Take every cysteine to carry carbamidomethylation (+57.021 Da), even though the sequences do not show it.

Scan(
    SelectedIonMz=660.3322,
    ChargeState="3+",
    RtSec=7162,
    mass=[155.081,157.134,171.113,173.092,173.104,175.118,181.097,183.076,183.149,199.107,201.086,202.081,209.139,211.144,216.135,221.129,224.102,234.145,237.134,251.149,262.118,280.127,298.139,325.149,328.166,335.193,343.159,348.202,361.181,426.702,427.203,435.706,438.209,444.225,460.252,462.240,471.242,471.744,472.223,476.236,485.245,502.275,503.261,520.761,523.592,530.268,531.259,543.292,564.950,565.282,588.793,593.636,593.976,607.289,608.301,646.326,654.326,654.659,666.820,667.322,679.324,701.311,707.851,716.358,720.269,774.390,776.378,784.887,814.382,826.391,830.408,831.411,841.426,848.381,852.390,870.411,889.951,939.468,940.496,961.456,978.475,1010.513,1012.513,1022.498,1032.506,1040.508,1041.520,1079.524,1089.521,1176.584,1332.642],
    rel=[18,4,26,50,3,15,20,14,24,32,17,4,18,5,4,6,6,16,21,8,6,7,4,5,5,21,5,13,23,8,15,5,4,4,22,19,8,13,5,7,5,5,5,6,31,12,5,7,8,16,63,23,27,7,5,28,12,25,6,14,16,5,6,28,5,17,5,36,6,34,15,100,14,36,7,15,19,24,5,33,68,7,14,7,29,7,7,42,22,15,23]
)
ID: none found
Observed mass: 1977.975 Da

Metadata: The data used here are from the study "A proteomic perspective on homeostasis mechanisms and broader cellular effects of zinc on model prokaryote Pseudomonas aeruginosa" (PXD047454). organism=Pseudomonas aeruginosa PAO1. Conditions of this sample: material: cells; medium: M9 minimal medium; time: 16 h (mid-log phase). Digest: trypsin. Run on Q Exactive.